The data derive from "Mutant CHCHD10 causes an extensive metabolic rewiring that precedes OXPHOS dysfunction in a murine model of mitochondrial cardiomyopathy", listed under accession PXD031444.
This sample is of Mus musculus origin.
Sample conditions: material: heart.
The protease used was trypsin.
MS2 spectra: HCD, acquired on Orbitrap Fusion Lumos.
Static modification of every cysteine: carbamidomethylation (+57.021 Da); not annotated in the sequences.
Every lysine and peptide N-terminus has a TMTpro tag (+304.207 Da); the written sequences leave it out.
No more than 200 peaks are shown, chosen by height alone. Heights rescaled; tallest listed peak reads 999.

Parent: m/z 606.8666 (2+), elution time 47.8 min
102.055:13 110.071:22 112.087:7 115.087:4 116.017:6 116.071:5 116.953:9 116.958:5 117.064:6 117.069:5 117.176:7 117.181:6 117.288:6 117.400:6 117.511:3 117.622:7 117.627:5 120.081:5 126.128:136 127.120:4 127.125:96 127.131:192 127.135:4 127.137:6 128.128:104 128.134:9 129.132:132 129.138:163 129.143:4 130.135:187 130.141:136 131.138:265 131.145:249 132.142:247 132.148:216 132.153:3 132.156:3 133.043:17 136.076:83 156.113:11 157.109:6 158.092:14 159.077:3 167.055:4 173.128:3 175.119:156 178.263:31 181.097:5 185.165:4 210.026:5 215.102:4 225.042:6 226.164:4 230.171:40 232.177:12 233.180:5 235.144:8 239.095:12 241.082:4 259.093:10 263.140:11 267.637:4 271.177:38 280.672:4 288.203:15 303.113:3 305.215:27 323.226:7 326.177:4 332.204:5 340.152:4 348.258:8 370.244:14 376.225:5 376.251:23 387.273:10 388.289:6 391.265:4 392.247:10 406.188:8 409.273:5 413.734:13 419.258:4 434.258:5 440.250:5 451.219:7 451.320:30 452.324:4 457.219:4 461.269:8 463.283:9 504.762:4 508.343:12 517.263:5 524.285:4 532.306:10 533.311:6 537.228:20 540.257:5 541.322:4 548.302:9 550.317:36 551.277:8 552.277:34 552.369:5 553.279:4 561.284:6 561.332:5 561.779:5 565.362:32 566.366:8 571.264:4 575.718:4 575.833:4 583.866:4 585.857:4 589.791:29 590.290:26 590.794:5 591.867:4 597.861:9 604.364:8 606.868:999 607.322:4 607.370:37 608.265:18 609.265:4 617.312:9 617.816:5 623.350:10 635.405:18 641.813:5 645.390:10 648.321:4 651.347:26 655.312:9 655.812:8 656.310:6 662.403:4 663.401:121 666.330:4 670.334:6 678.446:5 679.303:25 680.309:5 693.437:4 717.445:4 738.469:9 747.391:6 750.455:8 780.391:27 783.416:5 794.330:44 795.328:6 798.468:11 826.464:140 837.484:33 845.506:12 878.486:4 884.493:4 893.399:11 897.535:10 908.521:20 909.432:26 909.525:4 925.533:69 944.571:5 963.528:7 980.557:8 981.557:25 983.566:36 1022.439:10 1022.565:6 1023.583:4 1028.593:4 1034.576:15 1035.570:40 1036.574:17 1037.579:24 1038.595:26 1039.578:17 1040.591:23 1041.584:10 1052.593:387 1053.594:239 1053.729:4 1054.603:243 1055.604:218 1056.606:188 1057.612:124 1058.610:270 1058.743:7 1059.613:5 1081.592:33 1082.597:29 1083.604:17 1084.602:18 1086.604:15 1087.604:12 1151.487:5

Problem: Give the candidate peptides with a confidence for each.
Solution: ASSIYVIR (secure, 99%)

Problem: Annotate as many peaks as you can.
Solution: 175.119 y1, 288.203 y2, 387.273 y3, 750.455 y6, 837.484 y7, 376.251 b1, 463.283 b2, 550.317 b3, 663.401 b4, 826.464 b5, 925.533 b6, 157.109 y1-18, 158.092 y1-17, 271.177 y2-17, 370.244 y3-17, 532.306 b3-18, 645.390 b4-18, 348.258 a1, 635.405 a4, 798.468 a5, 897.535 a6, 597.861 parent-18^2+, 606.868 parent^2+, 376.225 internal IYV, 451.219 internal SSIY, 112.087 imm R-17, 136.076 imm Y, 305.215 whole tag, 126.128 reporter ion, 127.120 reporter ion, 127.125 reporter ion, 127.131 reporter ion, 127.135 reporter ion, 127.137 reporter ion, 128.128 reporter ion, 128.134 reporter ion, 129.132 reporter ion, 129.138 reporter ion, 129.143 reporter ion, 130.135 reporter ion, 130.141 reporter ion, 131.138 reporter ion, 131.145 reporter ion, 132.142 reporter ion, 132.148 reporter ion, 132.153 reporter ion, 533.311 b3-18 iso1, 607.370 parent^2+ iso1

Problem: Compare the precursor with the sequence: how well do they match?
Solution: Referenced to the computed m/z of 606.8672, the error is -1.0 ppm.

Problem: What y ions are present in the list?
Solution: y1, y2, y3, y6 and y7.

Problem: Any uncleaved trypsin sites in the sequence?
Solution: There are none.